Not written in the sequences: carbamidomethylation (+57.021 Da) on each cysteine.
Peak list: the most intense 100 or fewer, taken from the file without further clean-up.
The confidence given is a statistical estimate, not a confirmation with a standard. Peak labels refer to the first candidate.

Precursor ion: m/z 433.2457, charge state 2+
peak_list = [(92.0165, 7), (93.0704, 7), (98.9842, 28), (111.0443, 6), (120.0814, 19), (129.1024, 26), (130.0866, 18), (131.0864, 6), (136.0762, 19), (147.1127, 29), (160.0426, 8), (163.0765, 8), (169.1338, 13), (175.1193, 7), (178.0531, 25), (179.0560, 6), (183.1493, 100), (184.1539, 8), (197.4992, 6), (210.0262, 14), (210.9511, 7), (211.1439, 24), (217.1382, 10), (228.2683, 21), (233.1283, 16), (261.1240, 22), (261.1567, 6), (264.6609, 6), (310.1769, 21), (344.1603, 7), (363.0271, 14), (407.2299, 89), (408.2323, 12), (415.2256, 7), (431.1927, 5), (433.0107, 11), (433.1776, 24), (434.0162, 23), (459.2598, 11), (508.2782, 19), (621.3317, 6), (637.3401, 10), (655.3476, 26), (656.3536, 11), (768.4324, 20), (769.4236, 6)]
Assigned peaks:
y1 +K: 147.1127
y2 +Y: 310.1769
y3 +P: 407.2299
y4 +T: 508.2782
y5 +F: 655.3476
y6 +I: 768.4324
b2 +PI: 211.1439
b4 +FT: 459.2598
y1-H2O: 129.1024
y1-NH3: 130.0866
y5-H2O: 637.3401
a2: 183.1493
internal PY-CO: 233.1283
internal PY: 261.1240
imm(F): 120.0814
imm(Y): 136.0762
a2 13C: 184.1539
y3 13C: 408.2323
y5 13C: 656.3536
Assignment: PIFTPYK, 0.99
Matched intensity: 63%
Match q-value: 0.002
Observed mass: 864.477 Da
Cleavage: one end was not made by the enzyme

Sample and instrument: The biological material was derived from Temnothorax nylanderi. Enzyme used for proteolysis: trypsin. Instrument used: Q Exactive HF. Fragmentation used: HCD.